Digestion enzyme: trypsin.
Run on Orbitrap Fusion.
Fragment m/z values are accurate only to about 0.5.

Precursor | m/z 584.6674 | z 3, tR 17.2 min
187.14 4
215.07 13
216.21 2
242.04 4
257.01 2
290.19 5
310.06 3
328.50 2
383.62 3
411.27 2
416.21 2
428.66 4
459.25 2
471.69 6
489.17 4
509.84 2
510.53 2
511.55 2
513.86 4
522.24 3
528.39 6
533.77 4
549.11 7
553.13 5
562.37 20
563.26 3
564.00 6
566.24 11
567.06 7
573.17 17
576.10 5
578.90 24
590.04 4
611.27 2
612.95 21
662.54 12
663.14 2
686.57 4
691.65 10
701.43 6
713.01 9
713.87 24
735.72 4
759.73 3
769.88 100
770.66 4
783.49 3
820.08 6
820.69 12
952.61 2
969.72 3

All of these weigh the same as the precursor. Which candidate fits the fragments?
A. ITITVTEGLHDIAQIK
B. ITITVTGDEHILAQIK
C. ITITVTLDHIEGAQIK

B; ITITVTGDEHILAQIK.

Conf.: 99%
Assignments:
187.14 a2+
215.07 b2+
459.25 y4+
528.39 b5+
533.77 y9++
562.37 y10++
578.90 precursor-H2O+++
612.95 y11++
662.54 y12++
686.57 b7+
713.01 y13++
769.88 y14++
783.49 b8-H2O+
820.08 y15++